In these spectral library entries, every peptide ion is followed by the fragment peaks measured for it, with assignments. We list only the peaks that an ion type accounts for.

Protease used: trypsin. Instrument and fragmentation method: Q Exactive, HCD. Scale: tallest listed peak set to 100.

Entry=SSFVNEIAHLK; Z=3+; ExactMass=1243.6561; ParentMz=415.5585
242.185  6 [y2-18]
260.196  35 [y2]
304.128  28 [b3-18]
322.140  8 [b3]
346.707  6 [y6-18(2+)]
397.259  37 [y3]
404.221  6 [y7-17(2+)]
412.735  10 [y7(2+)]
462.267  8 [y8(2+)]
468.291  74 [y4]
581.375  41 [y5]
692.402  9 [y6-18]
710.417  32 [y6]
807.434  19 [y7-17]
824.460  100 [y7]
923.528  25 [y8]
$$$$
Confidence in the match: secure

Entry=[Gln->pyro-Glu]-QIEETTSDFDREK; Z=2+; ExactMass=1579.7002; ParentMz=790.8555
225.122  21 [b2]
258.142  10 [y2-18]
354.165  45 [b3]
432.253  47 [y3]
448.705  9 [y7(2+)]
483.211  10 [b4]
490.225  16 [y8-18(2+)]
529.275  9 [y4-18]
547.282  21 [y4]
549.759  18 [y9(2+)]
566.246  20 [b5-18]
584.255  15 [b5]
605.274  18 [y10-18(2+)]
614.282  13 [y10(2+)]
667.291  23 [b6-18]
669.795  11 [y11-18(2+)]
677.320  19 [y5-17]
678.794  11 [y11(2+)]
694.349  70 [y5]
781.853  22 [parent-18(2+)]
809.375  40 [y6]
878.391  16 [y7-18]
896.406  100 [y7]
979.440  20 [y8-18]
997.454  100 [y8]
1080.481  14 [y9-18]
1098.504  81 [y9]
1227.540  30 [y10]
$$$$
Confidence in the match: secure